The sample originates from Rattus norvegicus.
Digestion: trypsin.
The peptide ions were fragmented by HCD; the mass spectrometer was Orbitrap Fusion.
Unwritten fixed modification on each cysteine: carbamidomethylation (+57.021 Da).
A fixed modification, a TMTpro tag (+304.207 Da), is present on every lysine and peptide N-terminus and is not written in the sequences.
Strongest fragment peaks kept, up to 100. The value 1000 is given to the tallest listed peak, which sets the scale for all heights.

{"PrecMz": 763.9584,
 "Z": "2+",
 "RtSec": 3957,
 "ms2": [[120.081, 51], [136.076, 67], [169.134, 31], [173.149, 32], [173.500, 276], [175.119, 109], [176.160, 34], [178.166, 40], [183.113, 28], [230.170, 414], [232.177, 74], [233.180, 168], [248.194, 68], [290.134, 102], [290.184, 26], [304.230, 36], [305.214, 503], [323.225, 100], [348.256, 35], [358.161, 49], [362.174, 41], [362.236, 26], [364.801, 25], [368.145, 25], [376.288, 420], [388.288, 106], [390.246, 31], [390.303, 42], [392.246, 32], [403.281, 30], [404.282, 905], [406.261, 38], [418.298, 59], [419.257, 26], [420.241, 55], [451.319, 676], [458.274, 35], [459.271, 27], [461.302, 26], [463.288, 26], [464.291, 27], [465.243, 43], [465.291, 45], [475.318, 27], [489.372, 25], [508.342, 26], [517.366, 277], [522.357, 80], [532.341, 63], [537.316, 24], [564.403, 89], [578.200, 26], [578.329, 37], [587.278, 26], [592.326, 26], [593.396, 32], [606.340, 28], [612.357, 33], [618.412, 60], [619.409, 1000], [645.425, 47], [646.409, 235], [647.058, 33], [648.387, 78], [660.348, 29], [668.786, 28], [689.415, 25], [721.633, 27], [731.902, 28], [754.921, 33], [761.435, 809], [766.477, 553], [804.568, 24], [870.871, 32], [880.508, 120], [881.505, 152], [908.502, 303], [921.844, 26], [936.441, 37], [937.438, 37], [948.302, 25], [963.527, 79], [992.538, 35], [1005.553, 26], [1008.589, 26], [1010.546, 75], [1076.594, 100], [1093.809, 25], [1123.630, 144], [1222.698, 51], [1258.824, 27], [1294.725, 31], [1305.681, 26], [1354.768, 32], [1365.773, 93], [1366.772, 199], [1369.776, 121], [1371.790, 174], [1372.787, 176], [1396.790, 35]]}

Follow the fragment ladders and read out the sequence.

Neutral mass 1525.902 Da (precursor m/z 763.9584, 2+).

The y series goes from the C-terminus, and its starting value is water plus a proton (19.018):
y1 451.319: +432.301 = K(+304.21)
y2 522.357: +71.038 = A
y3 619.409: +97.052 = P
y4 766.477: +147.068 = F
y5 881.505: +115.028 = D
y6 1010.546: +129.041 = E
y7 1123.630: +113.084 = L/I
MH+ minus the last y ion: 403.28 = V with the terminal +304.21

Here is the b series, read from the N-terminus and starting from a proton (1.007):
b1 404.282: +403.275 = V with the terminal +304.21
b2 517.366: +113.084 = L/I
b3 646.409: +129.043 = E
b4 761.435: +115.026 = D
b5 908.502: +147.067 = F
b6 1005.553: +97.051 = P
b7 1076.594: +71.041 = A
Going from the last b ion to the whole peptide (MH+ minus water): 432.30 = K(+304.21)

We match the spectrum to VIEDFPAK, calculated mass 1525.900 Da. Caveat: nothing in these steps tells L from I.

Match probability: 99%
Peaks accounted for: 120.08: imm(F) | 305.21: tag ion | 358.16: internal-IED | 376.29: a1 | 404.28: b1 | 451.32: y1 | 489.37: a2 | 517.37: b2 | 522.36: y2 | 618.41: a3 | 619.41: y3 | 646.41: b3 | 761.44: b4 | 766.48: y4 | 880.51: a5 | 881.51: y5 | 908.50: b5 | 992.54: y6-H2O | 1005.55: b6 | 1010.55: y6 | 1076.59: b7 | 1123.63: y7